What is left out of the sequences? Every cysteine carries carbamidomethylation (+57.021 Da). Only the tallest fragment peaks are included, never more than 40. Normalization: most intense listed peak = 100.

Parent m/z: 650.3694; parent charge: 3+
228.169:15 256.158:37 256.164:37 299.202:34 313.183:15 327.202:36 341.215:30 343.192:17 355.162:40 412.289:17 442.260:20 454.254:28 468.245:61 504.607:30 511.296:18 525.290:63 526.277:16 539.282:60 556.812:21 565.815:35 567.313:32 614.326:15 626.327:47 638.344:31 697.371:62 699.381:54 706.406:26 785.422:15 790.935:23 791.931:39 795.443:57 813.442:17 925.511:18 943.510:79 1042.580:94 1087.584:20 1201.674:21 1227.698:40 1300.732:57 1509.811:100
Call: VGVIAPGEAIVFVATAAAHR [99%]
Modifications: none; Formula: C89H145N25O24; Calculated mass: 1948.0894 Da; Error: -1.6 ppm; Explained intensity: 49%; Source protein: Molybdopterin synthase catalytic subunit (moaE, Q9AC50); Location: 81-100; Neutral mass: 1948.086 Da; Order taken from the database: G2-V3, P6-I10, F12-V13, A17-R20
Marked peaks:
228.169 15 a3
256.158 37 n/a
256.164 37 b3
299.202 34 n/a
313.183 15 n/a
327.202 36 n/a
341.215 30 int(GVIA)
343.192 17 n/a
355.162 40 int(APGE)
412.289 17 n/a
442.260 20 n/a
454.254 28 y4
468.245 61 int(PGEAI)
504.607 30 n/a
511.296 18 n/a
525.290 63 y5
526.277 16 n/a
539.282 60 n/a
556.812 21 n/a
565.815 35 n/a
567.313 32 int(PGEAIV)
614.326 15 n/a
626.327 47 y6
638.344 31 n/a
697.371 62 y7
699.381 54 n/a
706.406 26 n/a
785.422 15 n/a
790.935 23 y16²⁺
791.931 39 n/a
795.443 57 n/a
813.442 17 n/a
925.511 18 y19²⁺
943.510 79 y9
1042.580 94 y10
1087.584 20 n/a
1201.674 21 n/a
1227.698 40 n/a
1300.732 57 n/a
1509.811 100 y15

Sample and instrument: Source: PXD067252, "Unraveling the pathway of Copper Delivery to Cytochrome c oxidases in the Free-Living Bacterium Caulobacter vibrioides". The sample material stems from Caulobacter vibrioides NA1000. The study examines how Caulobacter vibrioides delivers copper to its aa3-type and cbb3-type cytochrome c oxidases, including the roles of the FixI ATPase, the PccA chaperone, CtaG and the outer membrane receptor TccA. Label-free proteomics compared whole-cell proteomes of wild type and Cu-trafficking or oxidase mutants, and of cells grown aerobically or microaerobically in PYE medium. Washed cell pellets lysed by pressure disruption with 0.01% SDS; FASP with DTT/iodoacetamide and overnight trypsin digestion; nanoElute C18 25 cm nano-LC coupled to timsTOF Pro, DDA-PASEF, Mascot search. Sample conditions: strain: NA1000; material: whole cells. Peptides were produced with trypsin as the protease. Instrument for these spectra: timsTOF Pro.